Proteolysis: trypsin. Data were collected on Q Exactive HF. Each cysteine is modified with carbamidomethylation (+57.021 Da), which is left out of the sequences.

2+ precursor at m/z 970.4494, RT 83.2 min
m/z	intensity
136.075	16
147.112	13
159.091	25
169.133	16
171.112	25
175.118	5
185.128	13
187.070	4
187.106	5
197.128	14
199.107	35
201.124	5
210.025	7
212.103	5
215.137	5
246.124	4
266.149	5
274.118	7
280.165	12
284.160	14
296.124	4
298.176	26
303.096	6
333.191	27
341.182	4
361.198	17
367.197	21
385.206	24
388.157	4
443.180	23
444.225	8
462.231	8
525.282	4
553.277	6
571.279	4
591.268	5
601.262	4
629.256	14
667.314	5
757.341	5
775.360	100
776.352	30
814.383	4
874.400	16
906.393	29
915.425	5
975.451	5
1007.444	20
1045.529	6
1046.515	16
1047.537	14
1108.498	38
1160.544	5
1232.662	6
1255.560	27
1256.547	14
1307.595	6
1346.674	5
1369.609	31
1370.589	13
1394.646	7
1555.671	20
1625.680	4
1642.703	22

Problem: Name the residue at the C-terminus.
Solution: K, that is, lysine.

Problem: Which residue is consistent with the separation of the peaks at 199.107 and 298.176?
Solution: Gap of 99.069 observed, consistent with residue mass 99.068 for valine (V).

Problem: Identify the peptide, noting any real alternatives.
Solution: TPVSWNFTTMPSEEWK
Conf.: 99%

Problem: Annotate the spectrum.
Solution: {"147.112": "y1", "159.091": "Imm-W", "169.133": "PV-CO internal", "171.112": "a2", "187.106": "VS internal", "197.128": "PV internal", "199.107": "b2", "246.124": "SW-CO internal", "266.149": "PVS-H2O internal", "274.118": "SW internal", "280.165": "b3-H2O", "284.160": "PVS internal", "298.176": "b3", "333.191": "y2", "367.197": "b4-H2O", "385.206": "b4", "388.157": "SWN internal", "444.225": "y3-H2O", "462.231": "y3", "553.277": "b5-H2O", "571.279": "b5", "591.268": "y4", "629.256": "PSEEW internal", "667.314": "b6-H2O", "757.341": "y6-H2O", "775.360": "y6", "814.383": "b7-H2O", "906.393": "y7", "915.425": "b8-H2O", "1007.444": "y8", "1108.498": "y9", "1255.560": "y10", "1369.609": "y11", "1555.671": "y12", "1625.680": "y13-NH3", "1642.703": "y13"}

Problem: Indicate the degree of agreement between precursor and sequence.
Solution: The expected m/z is 970.4484, making the error +1.1 ppm.

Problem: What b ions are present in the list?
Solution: b2, b3, b4 and b5.